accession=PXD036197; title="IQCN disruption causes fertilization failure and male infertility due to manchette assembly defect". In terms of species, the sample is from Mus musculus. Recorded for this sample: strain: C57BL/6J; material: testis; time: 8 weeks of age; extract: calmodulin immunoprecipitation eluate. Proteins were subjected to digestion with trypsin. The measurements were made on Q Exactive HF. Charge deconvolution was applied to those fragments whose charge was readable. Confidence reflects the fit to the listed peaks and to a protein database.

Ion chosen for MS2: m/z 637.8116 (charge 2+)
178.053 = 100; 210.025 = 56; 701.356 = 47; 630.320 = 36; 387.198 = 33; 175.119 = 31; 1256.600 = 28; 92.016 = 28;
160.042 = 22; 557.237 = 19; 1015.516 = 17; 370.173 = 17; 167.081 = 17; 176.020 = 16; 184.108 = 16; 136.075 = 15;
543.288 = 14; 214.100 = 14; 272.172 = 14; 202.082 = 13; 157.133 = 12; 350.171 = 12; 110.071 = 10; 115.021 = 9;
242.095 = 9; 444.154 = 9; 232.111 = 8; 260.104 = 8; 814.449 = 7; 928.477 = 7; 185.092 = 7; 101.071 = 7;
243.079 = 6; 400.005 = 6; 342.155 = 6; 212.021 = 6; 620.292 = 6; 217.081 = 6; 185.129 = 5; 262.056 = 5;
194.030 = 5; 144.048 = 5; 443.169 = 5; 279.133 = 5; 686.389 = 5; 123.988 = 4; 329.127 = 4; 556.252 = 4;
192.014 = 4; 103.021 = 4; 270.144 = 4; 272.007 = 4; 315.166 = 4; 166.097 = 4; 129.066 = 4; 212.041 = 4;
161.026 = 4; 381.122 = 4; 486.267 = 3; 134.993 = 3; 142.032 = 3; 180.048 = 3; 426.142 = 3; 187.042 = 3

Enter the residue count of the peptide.
It has 12 residues.

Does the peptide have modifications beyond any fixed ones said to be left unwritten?
Negative.

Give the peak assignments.
175.12 → y1
387.20 → y3
486.27 → y4
543.29 → y5
630.32 → y6
701.36 → y7
928.48 → y9
1015.52 → y10
260.10 → b2
370.17 → y3-NH3
242.10 → b2-H2O
243.08 → b2-NH3
329.13 → b3-H2O
443.17 → b4-H2O
444.15 → b4-NH3
556.25 → b5-H2O
557.24 → b5-NH3
101.07 → a1
232.11 → a2
315.17 → int SNL

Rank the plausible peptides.
QMSNLASGVPDR, confident

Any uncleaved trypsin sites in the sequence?
Count: 0.